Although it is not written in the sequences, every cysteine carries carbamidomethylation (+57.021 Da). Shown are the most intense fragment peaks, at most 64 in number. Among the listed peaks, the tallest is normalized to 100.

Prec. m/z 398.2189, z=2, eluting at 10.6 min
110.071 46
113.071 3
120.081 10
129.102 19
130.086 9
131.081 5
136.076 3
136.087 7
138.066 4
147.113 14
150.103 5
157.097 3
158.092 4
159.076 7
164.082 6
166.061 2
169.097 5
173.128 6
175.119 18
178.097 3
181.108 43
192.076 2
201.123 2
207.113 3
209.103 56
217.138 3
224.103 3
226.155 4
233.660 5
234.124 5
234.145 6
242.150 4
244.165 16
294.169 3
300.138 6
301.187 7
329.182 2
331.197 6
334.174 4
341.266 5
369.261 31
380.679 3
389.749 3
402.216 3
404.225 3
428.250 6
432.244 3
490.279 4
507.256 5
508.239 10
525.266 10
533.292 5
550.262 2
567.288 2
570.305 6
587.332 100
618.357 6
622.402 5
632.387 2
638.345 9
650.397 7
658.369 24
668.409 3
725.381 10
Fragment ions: 175.119 -> y_1 | 490.279 -> y_4 | 587.332 -> y_5 | 294.169 -> y_5 2+ | 658.369 -> y_6 | 209.103 -> b_2 | 158.092 -> y_1-NH3 | 402.216 -> y_3-NH3 | 570.305 -> y_5-NH3 | 181.108 -> a_2 | 169.097 -> int AP | 300.138 -> int PAM | 110.071 -> imm H
Peptide call: HAPAMLR (confidence 0.99)
Modified residues: none
Theoretical neutral mass: 794.4221 Da
Precursor error: +1.4 ppm
Matched intensity: 51%
Bonds covered: 4 of 6
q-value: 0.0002
Measured neutral mass: 794.423 Da
Probable second peptide in the scan: RLVPPSK/2 at m/z 398.76, with 147.113 -> y_1 | 234.145 -> y_2 | 331.197 -> y_3 | 369.261 -> b_3 | 428.250 -> y_4 | 650.397 -> b_6

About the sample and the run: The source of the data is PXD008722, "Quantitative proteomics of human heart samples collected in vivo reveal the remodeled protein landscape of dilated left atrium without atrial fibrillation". Biological source: Homo sapiens. Recorded for this sample: material: right atrium biopsy; clinical group: mitral valve regurgitation; fraction: 6. The peptides result from digestion with trypsin. The measurements used Q Exactive as the mass spectrometer and HCD for fragmentation.